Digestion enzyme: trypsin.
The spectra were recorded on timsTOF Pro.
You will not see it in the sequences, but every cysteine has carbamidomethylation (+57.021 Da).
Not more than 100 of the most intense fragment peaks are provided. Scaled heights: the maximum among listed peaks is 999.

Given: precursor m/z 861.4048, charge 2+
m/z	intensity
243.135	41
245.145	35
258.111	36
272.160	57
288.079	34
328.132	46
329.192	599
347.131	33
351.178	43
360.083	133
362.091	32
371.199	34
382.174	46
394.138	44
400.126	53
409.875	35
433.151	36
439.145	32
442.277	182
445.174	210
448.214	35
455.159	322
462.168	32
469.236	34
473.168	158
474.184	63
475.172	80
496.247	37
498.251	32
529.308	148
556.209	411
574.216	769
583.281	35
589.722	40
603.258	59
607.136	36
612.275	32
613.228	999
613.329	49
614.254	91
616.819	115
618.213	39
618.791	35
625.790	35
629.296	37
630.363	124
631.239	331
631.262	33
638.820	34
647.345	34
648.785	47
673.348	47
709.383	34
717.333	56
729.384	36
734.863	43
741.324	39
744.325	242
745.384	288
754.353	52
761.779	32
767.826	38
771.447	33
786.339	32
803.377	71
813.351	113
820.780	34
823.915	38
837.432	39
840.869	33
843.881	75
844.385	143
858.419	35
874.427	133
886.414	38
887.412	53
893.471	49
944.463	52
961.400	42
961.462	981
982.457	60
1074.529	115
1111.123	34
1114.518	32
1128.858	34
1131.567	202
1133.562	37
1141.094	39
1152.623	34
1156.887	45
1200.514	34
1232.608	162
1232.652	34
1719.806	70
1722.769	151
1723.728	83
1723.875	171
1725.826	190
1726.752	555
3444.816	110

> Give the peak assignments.
y3 +PGR 329.192, y4 +L 442.277, y5 +S 529.308, y6 +T 630.363, y7 +D 745.384, y8 +E 874.427, y9 +S 961.462, y10 +I 1074.529, y11 +G 1131.567, y12 +T 1232.608, y12++ 616.819, y13++ +L 673.348, y6-NH3 613.329, y11-NH3 1114.518, internal-LTG 272.160

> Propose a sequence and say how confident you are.
CDTLTGISEDTSLPGR
Assignment confidence: secure

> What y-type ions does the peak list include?
y3, y4, y5, y6, y7, y8, y9, y10, y11, y12 and y13.

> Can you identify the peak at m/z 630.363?
At m/z 630.363 the ion is y6, which denotes the last 6 residues (TSLPGR), charge 1+.

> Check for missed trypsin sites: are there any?
Missed sites: 0.